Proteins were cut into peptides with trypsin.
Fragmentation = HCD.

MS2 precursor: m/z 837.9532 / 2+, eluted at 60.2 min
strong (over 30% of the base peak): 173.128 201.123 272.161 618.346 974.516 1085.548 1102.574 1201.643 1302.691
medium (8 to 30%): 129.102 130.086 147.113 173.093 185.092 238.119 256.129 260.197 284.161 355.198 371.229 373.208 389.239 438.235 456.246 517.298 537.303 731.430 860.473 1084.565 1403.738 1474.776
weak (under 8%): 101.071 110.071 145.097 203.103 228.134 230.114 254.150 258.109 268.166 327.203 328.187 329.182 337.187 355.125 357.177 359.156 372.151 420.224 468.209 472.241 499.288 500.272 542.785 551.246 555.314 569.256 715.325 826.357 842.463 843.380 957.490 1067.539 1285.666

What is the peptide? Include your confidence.
1) SLATTVQNELTQELK	almost certain

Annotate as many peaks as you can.
101.071 = imm(Q), 129.102 = y1-H2O+, 130.086 = y1-NH3+, 145.097 = internal AT-CO, 147.113 = y1+, 173.093 = internal AT, 173.128 = a2+, 185.092 = internal TT-H2O, 201.123 = b2+, 203.103 = internal TT, 228.134 = internal VQ, 230.114 = internal TQ, 254.150 = b3-H2O+, 258.109 = internal QE, 260.197 = y2+, 272.161 = b3+, 329.182 = internal TVQ, 355.198 = b4-H2O+, 357.177 = internal NEL, 359.156 = internal TQE, 371.229 = y3-H2O+, 372.151 = internal QNE, 373.208 = b4+, 389.239 = y3+, 456.246 = b5-H2O+, 472.241 = internal ELTQ, 499.288 = y4-H2O+, 500.272 = y4-NH3+, 517.298 = y4+, 542.785 = y9-H2O++, 555.314 = b6-H2O+, 618.346 = y5+, 731.430 = y6+, 842.463 = y7-H2O+, 860.473 = y7+, 957.490 = y8-NH3+, 974.516 = y8+, 1084.565 = y9-H2O+, 1085.548 = y9-NH3+, 1102.574 = y9+, 1201.643 = y10+, 1285.666 = y11-NH3+, 1302.691 = y11+, 1403.738 = y12+, 1474.776 = y13+

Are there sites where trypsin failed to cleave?
Count: 0.

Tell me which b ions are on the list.
b2, b3 and b4.

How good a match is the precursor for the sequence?
Error in ppm: +4.9 (calculated m/z 837.9491).

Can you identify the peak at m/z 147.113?
That's y1+ at m/z 147.113, in other words the last residue (K), charge 1+.